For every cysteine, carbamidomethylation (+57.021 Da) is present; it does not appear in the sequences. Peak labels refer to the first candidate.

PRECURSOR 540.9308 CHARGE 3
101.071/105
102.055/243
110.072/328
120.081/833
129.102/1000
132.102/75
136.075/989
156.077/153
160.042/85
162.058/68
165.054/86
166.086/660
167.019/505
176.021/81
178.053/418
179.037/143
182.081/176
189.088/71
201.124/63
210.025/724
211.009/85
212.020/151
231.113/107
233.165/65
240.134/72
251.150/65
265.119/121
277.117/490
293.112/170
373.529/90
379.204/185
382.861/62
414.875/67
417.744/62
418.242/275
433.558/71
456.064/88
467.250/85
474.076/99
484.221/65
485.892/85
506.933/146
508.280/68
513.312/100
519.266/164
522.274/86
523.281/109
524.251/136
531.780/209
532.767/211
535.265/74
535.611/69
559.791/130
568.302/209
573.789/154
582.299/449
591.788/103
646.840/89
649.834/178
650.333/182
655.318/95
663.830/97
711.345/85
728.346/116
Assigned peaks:
101.07	imm(Q)
102.06	imm(E)
110.07	imm(H)
120.08	imm(F)
136.08	imm(Y)
166.09	y1
277.12	y2-H2O
522.27	b5
524.25	b11-NH3++
532.77	b11++
535.27	precursor-NH3+++
573.79	b12-NH3++
582.30	b12++
650.33	b7
655.32	b13-NH3++
663.83	b13++
728.35	b14++
Best hit: KAQGHGAKGDNVYEF
Est. probability: 90%
Molecular formula: C71H105N21O23 | Monoisotopic mass: 1619.7692 Da | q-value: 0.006 | Protein's organism: Homo sapiens

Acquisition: Species sampled: Homo sapiens. Recorded for this sample: material: prefrontal cortex, sarkosyl-insoluble filament extract; clinical group: FTLD-TDP type C; extract: sarkosyl-insoluble, chymotrypsin digest; fraction: 1. Cleaved with chymotrypsin. Acquisition: HCD on Q Exactive Plus.